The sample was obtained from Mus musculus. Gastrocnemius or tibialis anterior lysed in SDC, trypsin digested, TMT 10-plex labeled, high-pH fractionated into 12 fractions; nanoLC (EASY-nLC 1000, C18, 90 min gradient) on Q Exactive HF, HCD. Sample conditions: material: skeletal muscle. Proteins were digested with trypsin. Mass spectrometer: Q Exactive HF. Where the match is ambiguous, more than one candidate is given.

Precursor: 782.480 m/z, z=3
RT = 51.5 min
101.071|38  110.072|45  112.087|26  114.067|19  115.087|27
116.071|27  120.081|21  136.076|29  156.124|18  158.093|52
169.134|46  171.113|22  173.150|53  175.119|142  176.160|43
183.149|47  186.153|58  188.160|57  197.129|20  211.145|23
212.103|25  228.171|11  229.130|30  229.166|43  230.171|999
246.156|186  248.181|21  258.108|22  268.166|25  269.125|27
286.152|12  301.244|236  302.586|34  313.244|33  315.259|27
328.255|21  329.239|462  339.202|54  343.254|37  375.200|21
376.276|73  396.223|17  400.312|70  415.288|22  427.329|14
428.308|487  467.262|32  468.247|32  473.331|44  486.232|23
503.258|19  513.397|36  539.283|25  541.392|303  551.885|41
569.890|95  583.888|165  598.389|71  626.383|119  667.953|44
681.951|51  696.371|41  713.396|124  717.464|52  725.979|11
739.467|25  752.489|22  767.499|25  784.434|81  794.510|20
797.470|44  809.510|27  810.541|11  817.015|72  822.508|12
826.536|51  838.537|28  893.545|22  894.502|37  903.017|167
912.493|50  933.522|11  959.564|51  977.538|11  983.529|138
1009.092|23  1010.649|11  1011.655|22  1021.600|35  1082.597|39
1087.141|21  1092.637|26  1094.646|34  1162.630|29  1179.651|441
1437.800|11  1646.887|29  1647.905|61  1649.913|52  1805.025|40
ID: [TMT6plex]-VVLPNGK[TMT6plex]PVAQAPLQEAR - 99%
Modifications: a TMT 6/10/11-plex tag on the N-terminus and a TMT 6/10/11-plex tag on K7
Formula: C100[13C]8H183N27[15N]2O28
Calculated mass: 2344.3996 Da
Share of listed intensity explained: 78%
Protein: Xin actin-binding repeat-containing protein 1 (Xirp1, O70373)
Residues: 1007-1024
Protein's organism: Mus musculus
Order taken from the database: P4-N5, P13-L14
Fragment annotation: 175.119 = y1, 246.156 = y2, 375.200 = y3, 503.258 = y4, 713.396 = y6, 784.434 = y7, 912.493 = y8, 983.529 = y9, 1082.597 = y10, 1179.651 = y11, 797.470 = y13²⁺, 1805.025 = y15, 903.017 = y15²⁺, 959.564 = y16²⁺, 1009.092 = y17²⁺, 329.239 = b1, 428.308 = b2, 541.392 = b3, 752.489 = b5, 809.510 = b6, 583.888 = b7²⁺, 681.951 = b9²⁺, 717.464 = b10²⁺, 817.015 = b12²⁺, 158.093 = y1-NH3, 229.130 = y2-NH3, 486.232 = y4-NH3, 696.371 = y6-NH3, 1162.630 = y11-NH3, 894.502 = y15-NH3²⁺, 301.244 = a1, 400.312 = a2, 513.397 = a3, 169.134 = internal PV-CO, 171.113 = internal VA, 183.149 = internal LP-CO, 197.129 = internal PV, 211.145 = internal LP, 212.103 = internal PN, 258.108 = internal QE, 268.166 = internal PVA, 269.125 = internal PNG, 339.202 = internal PLQ, 396.223 = internal PVAQ, 415.288 = internal GK[TMT6plex], 467.262 = internal PVAQA, 468.247 = internal PLQE, 539.283 = internal PLQEA, 626.383 = internal PNGK[TMT6plex], 822.508 = internal PNGK[TMT6plex]PV, 101.071 = Imm-Q, 112.087 = Imm-R-NH3, 230.171 = intact tag